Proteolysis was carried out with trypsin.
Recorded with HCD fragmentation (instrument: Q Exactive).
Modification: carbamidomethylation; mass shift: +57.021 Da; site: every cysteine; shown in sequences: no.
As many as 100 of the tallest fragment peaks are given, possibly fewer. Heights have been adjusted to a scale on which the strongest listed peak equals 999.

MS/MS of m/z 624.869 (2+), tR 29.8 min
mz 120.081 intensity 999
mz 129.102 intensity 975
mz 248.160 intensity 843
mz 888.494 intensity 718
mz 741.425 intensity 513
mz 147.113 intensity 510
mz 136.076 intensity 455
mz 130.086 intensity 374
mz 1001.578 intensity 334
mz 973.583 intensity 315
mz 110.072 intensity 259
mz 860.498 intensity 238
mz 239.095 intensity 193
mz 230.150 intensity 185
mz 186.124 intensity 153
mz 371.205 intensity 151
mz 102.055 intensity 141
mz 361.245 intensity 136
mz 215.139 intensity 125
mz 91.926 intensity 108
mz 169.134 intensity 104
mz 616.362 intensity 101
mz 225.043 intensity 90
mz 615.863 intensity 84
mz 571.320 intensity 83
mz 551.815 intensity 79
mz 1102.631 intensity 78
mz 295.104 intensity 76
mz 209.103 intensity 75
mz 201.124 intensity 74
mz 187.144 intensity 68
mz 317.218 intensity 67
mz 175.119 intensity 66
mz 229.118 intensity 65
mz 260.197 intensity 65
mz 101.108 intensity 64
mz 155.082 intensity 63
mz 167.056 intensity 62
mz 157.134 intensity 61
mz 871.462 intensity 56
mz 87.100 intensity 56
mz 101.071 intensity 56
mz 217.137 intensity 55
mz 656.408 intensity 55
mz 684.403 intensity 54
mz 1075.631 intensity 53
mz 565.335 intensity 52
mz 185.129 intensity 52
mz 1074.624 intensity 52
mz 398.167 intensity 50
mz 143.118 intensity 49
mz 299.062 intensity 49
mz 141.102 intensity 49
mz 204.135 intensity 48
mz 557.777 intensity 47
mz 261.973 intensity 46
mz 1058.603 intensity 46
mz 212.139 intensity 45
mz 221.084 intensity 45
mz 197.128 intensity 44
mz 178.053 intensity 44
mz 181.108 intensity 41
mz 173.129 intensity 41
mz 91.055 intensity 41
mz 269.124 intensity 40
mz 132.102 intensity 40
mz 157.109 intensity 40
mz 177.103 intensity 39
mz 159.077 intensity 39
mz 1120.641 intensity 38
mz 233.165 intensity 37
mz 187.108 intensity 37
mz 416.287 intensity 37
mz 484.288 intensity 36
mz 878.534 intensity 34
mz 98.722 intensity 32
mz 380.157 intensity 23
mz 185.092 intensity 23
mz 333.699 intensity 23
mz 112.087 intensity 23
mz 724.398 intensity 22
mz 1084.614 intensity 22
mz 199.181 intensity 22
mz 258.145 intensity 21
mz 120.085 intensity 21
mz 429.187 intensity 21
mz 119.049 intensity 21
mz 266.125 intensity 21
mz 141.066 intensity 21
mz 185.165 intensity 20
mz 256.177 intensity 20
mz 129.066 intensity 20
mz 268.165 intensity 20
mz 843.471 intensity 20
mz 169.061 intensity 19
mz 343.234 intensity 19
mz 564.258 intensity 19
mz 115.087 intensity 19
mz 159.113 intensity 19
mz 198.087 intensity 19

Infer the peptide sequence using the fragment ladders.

The neutral mass is 1247.723 Da for the 2+ precursor at m/z 624.869.

Reading the y ions from the C-terminus, with water plus a proton (19.018) as the start:
y1 147.113: +128.095 = K
y2 248.160: +101.047 = T
y3 361.245: +113.085 = L/I
y5 565.335: +204.090 = a gap (could be F + G, in either order)
y ion 878.534: +313.199 = an unread stretch
Interval from the last y ion to the full peptide (MH+): 370.20 = an unread stretch

From a start of one proton (1.007), the b ions read from the N-terminal end:
b2 256.177: +255.170 = a gap (could be R + V, in either order)
b3 371.205: +115.028 = D
b4 484.288: +113.083 = L/I
b5 571.320: +87.032 = S
b6 684.403: +113.083 = L/I
b7 741.425: +57.022 = G
b8 888.494: +147.069 = F
b9 1001.578: +113.084 = L/I
b10 1102.631: +101.053 = T
Whole peptide (MH+, less water) minus the last b ion: 128.09 = K

What the steps support is <gap 255.170>DLSLGFLTK; they leave the rest open. Read L as L or I.

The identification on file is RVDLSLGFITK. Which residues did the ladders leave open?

- RV: calculated 255.170, observed 255.170
Total: 1247.724 Da calculated, 1247.723 Da from the precursor.

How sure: almost certain
Ions assigned:
y1 147.11
y2 248.16
y3 361.25
y5 565.34
y8 878.53
b2 256.18
b3 371.21
b4 484.29
b5 571.32
b6 684.40
b7 741.43
b8 888.49
b9 1001.58
b10 1102.63
b10++ 551.82
y1-H2O 129.10
y1-NH3 130.09
y2-H2O 230.15
y3-H2O 343.23
y10-H2O 1074.62
b6-H2O++ 333.70
b7-NH3 724.40
b8-NH3 871.46
b10-H2O 1084.61
a6 656.41
a8 860.50
a9 973.58
precursor-H2O++ 615.86
precursor-NH3++ 616.36
int LS-CO 173.13
int IT-CO 187.14
int IT-H2O 197.13
int LS 201.12
int IT 215.14
int DL 229.12
int SLG 258.15
imm. K 101.11
imm. R-NH3 112.09
imm. F 120.08
y10-H2O isotope 1075.63